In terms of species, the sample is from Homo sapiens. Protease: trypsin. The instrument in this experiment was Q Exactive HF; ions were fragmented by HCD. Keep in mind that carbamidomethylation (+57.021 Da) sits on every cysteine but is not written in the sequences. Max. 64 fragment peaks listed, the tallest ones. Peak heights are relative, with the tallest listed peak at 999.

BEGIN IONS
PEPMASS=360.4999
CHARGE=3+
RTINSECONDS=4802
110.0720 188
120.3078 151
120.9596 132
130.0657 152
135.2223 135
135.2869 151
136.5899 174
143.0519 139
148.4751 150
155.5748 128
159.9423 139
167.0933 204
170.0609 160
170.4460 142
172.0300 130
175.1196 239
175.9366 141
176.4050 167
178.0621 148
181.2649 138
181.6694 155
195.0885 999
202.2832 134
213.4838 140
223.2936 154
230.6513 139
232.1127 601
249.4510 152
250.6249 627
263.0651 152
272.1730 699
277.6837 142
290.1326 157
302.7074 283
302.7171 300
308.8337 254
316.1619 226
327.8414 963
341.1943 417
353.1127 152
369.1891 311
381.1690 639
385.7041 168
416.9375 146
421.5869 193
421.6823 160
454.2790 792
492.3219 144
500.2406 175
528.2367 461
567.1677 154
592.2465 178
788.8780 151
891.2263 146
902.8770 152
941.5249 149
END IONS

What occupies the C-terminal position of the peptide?
Arginine (R).

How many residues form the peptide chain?
The peptide is 8 residues long.

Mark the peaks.
m/z 175.1196: y1 +R
m/z 272.1730: y2 +P
m/z 136.5899: y2^2
m/z 195.0885: b2 +GH
m/z 381.1690: b3 +W
m/z 528.2367: b4 +F
m/z 341.1943: y3-H3PO4
m/z 454.2790: y4-H3PO4
m/z 167.0933: a2
m/z 500.2406: a4
m/z 327.8414: p-H3PO4^3
m/z 110.0720: immonium H

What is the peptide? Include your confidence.
- GHWFLS[+79.9663]PR (99%)